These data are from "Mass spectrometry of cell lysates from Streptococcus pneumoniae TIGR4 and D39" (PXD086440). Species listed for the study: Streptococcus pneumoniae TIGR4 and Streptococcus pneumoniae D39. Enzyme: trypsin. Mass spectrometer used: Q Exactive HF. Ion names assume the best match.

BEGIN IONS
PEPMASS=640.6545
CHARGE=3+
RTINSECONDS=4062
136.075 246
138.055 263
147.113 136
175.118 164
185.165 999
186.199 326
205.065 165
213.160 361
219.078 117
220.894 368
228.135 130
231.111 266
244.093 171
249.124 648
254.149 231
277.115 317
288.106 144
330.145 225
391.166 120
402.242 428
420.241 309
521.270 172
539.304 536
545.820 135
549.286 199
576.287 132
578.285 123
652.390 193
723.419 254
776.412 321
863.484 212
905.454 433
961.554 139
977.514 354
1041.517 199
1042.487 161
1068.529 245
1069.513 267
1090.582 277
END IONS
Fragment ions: y1 +R 175.118, y4 +GGL 402.242, y5 +H 539.304, y6 +L 652.390, y7 +A 723.419, y10 +NGM(+15.99) 1041.517, y10++ 521.270, b2 +EF 277.115, y9-CH4SO 863.484, y10-CH4SO 977.514, b3-H2O 330.145, a2 249.124, internal-GGL 228.135
Peptide candidates: {"EFAM(+15.99)GTILNGM(+15.99)ALHGGLR": "90%"}
Chemical formula: C82H134N24O25S2
Calculated mass: 1918.9393 Da
Mass error: +1.2 ppm
Explained intensity: 37%
Bonds covered: 7 of 17
Order not shown by the fragments: E1-F2, A3-L8, N9-M11, G15-L17